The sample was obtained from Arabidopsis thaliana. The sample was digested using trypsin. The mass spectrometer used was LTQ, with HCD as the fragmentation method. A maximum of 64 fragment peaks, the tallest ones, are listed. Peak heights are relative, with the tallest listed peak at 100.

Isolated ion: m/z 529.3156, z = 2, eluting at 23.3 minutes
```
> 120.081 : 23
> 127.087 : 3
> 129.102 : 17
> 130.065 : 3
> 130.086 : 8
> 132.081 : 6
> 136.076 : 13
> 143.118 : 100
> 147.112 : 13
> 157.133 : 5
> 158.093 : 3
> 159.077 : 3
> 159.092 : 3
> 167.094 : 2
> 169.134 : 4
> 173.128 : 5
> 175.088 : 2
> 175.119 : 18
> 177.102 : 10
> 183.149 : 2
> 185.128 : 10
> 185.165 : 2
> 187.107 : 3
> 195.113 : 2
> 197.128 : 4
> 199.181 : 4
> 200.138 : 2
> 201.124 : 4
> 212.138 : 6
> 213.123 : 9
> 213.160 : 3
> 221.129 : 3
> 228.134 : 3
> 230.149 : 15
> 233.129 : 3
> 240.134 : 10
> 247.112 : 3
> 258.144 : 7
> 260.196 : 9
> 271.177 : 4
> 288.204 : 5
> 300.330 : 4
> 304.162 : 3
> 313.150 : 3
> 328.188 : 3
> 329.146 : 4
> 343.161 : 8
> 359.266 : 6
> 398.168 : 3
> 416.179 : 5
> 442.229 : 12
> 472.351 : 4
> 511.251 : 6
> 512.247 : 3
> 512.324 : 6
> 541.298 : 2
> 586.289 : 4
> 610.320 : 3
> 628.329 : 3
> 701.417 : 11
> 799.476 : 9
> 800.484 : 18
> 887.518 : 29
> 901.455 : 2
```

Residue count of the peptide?
Residues: 9.

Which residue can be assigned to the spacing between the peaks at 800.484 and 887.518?
Taking the difference yields 87.034, in agreement with serine (S), residue mass 87.032.

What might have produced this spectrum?
[Carbamidomethyl]-ISVNDLVIK
Conf.: 85%
Alternatives: none in contention

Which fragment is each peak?
| m/z | ion |
|---|---|
| 129.102 | y1-H2O |
| 130.086 | y1-NH3 |
| 143.118 | a1 |
| 147.112 | y1 |
| 185.165 | int. LV-CO |
| 187.107 | int. SV |
| 213.160 | int. LV |
| 230.149 | a2 |
| 240.134 | b2-H2O |
| 258.144 | b2 |
| 260.196 | y2 |
| 328.188 | int. DLV |
| 329.146 | int. VND |
| 343.161 | int. NDL |
| 359.266 | y3 |
| 416.179 | int. SVND |
| 442.229 | int. VNDL |
| 472.351 | y4 |
| 586.289 | b5 |
| 701.417 | y6 |
| 800.484 | y7 |
| 887.518 | y8 |

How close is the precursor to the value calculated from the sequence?
Since the calculated m/z is 529.3162, the error works out to -1.2 ppm.

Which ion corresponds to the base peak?
Peak m/z 143.118 -> a1: the first residue (I), charge 1+, minus CO.

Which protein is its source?
Dihydrolipoyllysine-residue acetyltransferase component 2 of pyruvate dehydrogenase complex, mitochondrial (At3g13930, Q8RWN9), residues 365 to 373 (not unique: other genes encoding it, 3).

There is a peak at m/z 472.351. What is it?
The ion y4 gives the peak at m/z 472.351; it corresponds to the last 4 residues (LVIK), charge 1+.